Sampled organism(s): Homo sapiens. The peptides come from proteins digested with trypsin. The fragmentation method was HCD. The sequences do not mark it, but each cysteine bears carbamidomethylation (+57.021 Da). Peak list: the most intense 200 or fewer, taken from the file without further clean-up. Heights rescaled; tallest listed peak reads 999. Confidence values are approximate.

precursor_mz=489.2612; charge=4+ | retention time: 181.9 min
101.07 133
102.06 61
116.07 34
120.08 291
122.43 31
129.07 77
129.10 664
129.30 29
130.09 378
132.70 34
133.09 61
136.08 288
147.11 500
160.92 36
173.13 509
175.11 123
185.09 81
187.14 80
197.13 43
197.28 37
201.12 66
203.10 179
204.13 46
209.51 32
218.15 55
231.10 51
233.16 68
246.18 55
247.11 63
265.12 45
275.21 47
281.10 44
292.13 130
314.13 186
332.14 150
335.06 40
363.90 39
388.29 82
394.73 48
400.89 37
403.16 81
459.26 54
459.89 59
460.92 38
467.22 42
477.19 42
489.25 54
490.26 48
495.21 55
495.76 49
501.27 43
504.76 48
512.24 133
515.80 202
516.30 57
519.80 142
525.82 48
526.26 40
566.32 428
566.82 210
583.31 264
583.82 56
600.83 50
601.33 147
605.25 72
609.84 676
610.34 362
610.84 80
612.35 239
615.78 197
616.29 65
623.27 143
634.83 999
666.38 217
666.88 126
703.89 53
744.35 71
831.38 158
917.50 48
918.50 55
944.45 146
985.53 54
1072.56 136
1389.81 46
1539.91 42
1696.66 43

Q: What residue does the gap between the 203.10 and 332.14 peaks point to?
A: The two peaks differ by 129.04; this matches glutamate (E), residue mass 129.04.

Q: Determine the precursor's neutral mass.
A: Computed: 1953.016 Da. Method: (m/z − 1.00728) × 4.

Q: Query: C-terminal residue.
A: K = lysine.

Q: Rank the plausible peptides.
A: TTEYQLSTLEERDIKK, near certain, 99%

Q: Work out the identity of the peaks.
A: 101.07 (Imm-Q), 102.06 (Imm-E), 129.10 (y1-H2O), 130.09 (y1-NH3), 136.08 (Imm-Y), 147.11 (y1), 173.13 (int LS-CO), 175.11 (a2), 185.09 (b2-H2O), 201.12 (int LS), 203.10 (b2), 231.10 (int TE), 275.21 (y2), 292.13 (int YQ), 314.13 (b3-H2O), 332.14 (b3), 388.29 (y3), 394.73 (y6++), 459.26 (y7++), 477.19 (b4-H2O), 495.21 (b4), 515.80 (y8++), 516.30 (y8++ isotope), 566.32 (y9++), 566.82 (y9++ isotope), 600.83 (y10-H2O++), 601.33 (y10-NH3++), 605.25 (b5-H2O), 609.84 (y10++), 610.34 (y10++ isotope), 623.27 (b5), 666.38 (y11++), 666.88 (y11++ isotope), 917.50 (y7), 918.50 (y7 isotope)

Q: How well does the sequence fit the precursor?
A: Compared with the calculated m/z (489.2586), the error amounts to +5.2 ppm.

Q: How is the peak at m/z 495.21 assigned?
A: m/z 495.21: b4, the first 4 residues (TTEY), charge 1+.

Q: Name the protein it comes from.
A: Keratin, type I cytoskeletal 20 (KRT20, P35900), residues 381 to 396.

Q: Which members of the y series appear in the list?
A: y1, y2, y3, y6, y7, y8, y9, y10 and y11.